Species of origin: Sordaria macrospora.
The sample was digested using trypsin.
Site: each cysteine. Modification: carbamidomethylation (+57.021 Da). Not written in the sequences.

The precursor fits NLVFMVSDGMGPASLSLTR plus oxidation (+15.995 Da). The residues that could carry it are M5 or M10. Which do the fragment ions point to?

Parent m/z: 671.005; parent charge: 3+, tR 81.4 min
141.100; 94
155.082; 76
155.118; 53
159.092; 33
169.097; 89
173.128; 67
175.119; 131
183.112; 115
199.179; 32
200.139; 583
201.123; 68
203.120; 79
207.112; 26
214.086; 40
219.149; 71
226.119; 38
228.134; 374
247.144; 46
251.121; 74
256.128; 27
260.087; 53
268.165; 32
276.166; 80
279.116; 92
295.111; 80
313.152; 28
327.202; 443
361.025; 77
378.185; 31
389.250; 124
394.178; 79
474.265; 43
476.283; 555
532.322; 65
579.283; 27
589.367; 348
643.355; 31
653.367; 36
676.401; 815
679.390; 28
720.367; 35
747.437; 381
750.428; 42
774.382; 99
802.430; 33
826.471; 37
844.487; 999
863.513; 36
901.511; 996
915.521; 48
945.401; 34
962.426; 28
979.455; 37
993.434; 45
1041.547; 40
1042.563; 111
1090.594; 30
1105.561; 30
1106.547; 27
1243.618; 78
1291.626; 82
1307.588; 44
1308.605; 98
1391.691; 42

Compatible with b6 at 720.367, b9 at 979.455 and y13 at 1291.626: M5. Not compatible: M10. The peptide is NLVFM(ox)VSDGMGPASLSLTR; the site is M5.

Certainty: near certain
Fragment assignments: y1 at 175.119; y2 at 276.166; y3 at 389.250; y4 at 476.283; y5 at 589.367; y6 at 676.401; y7 at 747.437; y8 at 844.487; y9 at 901.511; y13 at 1291.626; b2 at 228.134; b3 at 327.202; b4 at 474.265; b6 at 720.367; b9 at 979.455; y8-H2O at 826.471; b9-NH3 at 962.426; a2 at 200.139; int(GP) at 155.082; int(PA) at 169.097; int(SL-CO) at 173.128; int(SL-H2O) at 183.112; int(SL) at 201.123; int(VF-CO) at 219.149; int(GPA) at 226.119; int(VF) at 247.144; int(PAS) at 256.128; int(SDG) at 260.087; int(FM(ox)) at 295.111; int(GPAS) at 313.152; int(VFM(ox)) at 394.178